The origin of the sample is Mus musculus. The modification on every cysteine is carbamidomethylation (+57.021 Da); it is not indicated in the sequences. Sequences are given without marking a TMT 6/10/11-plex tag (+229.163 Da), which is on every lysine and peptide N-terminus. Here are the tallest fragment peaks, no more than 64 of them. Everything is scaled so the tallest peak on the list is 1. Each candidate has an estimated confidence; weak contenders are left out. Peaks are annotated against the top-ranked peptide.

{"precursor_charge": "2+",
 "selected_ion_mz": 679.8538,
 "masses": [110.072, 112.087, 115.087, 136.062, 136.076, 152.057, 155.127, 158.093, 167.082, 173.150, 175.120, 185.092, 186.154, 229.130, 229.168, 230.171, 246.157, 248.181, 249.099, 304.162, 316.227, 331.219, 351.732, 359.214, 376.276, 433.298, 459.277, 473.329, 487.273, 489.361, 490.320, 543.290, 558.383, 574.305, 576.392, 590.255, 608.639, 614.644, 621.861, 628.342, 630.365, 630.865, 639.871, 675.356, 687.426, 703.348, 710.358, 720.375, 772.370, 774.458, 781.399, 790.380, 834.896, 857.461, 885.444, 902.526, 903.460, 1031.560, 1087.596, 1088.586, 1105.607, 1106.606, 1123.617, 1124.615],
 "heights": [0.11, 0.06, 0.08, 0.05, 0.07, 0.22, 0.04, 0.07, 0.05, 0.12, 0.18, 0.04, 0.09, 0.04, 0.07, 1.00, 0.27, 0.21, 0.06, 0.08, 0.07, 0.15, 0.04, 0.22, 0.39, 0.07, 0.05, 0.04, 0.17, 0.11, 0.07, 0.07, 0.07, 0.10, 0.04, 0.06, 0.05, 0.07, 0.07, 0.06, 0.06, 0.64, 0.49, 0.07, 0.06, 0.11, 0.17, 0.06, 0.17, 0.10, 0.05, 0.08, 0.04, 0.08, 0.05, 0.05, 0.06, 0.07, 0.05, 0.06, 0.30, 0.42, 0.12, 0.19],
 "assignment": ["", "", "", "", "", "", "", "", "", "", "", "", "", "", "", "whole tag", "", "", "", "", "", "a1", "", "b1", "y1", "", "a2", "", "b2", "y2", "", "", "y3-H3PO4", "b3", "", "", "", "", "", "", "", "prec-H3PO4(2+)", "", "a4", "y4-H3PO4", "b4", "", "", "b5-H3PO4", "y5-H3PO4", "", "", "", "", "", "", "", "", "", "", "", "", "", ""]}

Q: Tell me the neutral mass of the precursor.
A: (m/z − 1.00728) × 2 = 1357.693 Da.

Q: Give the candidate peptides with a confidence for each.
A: EQSES(ph)IK [probable, 95%]

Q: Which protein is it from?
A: A-kinase anchor protein SPHKAP (Sphkap, Q6NSW3), residues 1572 to 1578; it is shared, with other genes numbering 1.